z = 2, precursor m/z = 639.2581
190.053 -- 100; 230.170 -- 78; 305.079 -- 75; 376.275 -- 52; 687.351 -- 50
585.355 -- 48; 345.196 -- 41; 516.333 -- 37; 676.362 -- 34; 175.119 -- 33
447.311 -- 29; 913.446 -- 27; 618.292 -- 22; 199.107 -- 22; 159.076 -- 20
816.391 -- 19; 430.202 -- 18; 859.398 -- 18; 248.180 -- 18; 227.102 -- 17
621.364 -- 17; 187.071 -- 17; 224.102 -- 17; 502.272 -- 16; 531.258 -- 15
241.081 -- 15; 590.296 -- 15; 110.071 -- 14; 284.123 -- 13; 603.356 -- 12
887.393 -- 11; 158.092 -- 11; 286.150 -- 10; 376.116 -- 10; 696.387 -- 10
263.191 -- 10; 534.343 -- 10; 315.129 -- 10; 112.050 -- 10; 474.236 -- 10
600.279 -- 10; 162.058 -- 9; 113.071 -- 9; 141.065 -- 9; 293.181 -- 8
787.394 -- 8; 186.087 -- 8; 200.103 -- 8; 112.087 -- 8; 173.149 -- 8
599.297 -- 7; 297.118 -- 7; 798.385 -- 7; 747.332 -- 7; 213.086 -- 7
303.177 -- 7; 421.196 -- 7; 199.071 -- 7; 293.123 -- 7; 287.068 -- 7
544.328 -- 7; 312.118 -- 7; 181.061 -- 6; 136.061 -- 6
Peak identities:
m/z 162.058: a1
m/z 190.053: b1
m/z 230.170: whole tag
m/z 241.081: b2-CH4SO
m/z 287.068: b2-H2O
m/z 305.079: b2
m/z 312.118: b3-CH4SO
m/z 315.129: internal DAQ
m/z 376.116: b3
m/z 376.275: y1
m/z 447.311: y2
m/z 516.333: y3-H3PO4
m/z 676.362: y4-H3PO4
Shortlist:
1) [Acetyl]-M[Oxidation]DAQC[Carbamidomethyl]S[Phospho]AK[TMT6plex] (confidence 0.99)
Modified residues: acetylation on the N-terminus, oxidation on M1, carbamidomethylation on C5, phosphorylation on S6 and a TMT 6/10/11-plex tag on K8
Formula: C44[13C]4H82N12[15N]O21PS2
Monoisotopic mass: 1276.5032 Da
Precursor mass error: -1.2 ppm
Explained intensity: 39%
From protein: Choline-phosphate cytidylyltransferase A (PCYT1A, P49585)
Protein positions: 1-8
Measured neutral mass: 1276.502 Da

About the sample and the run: Species: Homo sapiens. Experimental condition: material: biliary tract cancer cells; strain: KKU-100; time: 15 min; extract: Fe(III)-IMAC phosphopeptide enrichment. Protease used: trypsin. Note that the instrument was Q Exactive.